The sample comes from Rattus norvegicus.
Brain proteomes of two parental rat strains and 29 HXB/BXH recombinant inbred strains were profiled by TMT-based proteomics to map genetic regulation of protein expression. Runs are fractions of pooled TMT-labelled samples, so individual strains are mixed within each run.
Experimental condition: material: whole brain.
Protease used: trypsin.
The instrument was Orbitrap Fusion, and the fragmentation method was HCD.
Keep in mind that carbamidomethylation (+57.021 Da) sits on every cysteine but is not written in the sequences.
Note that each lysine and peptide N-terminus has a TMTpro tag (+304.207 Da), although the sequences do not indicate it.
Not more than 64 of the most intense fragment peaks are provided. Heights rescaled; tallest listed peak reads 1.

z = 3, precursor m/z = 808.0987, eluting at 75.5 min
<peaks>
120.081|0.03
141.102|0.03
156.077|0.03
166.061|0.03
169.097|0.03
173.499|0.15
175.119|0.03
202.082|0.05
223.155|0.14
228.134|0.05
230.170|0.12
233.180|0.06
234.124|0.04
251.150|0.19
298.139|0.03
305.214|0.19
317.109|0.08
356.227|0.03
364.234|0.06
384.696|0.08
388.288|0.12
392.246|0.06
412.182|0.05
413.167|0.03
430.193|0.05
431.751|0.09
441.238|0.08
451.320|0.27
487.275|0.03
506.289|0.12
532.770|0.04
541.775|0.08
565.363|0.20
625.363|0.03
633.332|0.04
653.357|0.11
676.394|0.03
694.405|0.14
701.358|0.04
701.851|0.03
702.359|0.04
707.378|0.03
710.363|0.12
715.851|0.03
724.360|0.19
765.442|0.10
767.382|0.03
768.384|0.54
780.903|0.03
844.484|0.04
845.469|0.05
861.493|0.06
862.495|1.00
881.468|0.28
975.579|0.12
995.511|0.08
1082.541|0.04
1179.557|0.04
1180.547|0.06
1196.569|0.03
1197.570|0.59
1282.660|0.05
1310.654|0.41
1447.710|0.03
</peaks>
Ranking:
#1 SNFDLNSDLHLPAENK: secure, 99%
Formula: C94[13C]14H170N24[15N]4O34; Calculated mass: 2421.2785 Da; Error: -1.8 ppm; Matched intensity: 81%; Backbone bonds with an ion: 15 of 15; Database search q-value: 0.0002; Source protein: Nardilysin (Nrdc, P47245); Position in protein: 657-672
Peak identities:
| m/z | ion |
|---|---|
| 120.08 | imm. F |
| 141.10 | int PA-28 |
| 169.10 | int PA |
| 202.08 | int NS |
| 223.16 | int LH-28 |
| 228.13 | int LN |
| 251.15 | int LH |
| 298.14 | int PAE |
| 305.21 | tag ion |
| 317.11 | int NSD |
| 364.23 | int LHL |
| 392.25 | b1 |
| 412.18 | int PAEN |
| 430.19 | int DLNS |
| 431.75 | y5^2 |
| 451.32 | y1 |
| 506.29 | b2 |
| 565.36 | y2 |
| 625.36 | a3 |
| 653.36 | b3 |
| 676.39 | y3-18 |
| 694.41 | y3 |
| 715.85 | b10-17^2 |
| 724.36 | b10^2 |
| 765.44 | y4 |
| 768.38 | b4 |
| 780.90 | b11^2 |
| 844.48 | y5-18 |
| 845.47 | y5-17 |
| 862.50 | y5 |
| 881.47 | b5 |
| 975.58 | y6 |
| 995.51 | b6 |
| 1082.54 | b7 |
| 1179.56 | b8-18 |
| 1180.55 | b8-17 |
| 1197.57 | b8 |
| 1282.66 | a9 |
| 1310.65 | b9 |
| 1447.71 | b10 |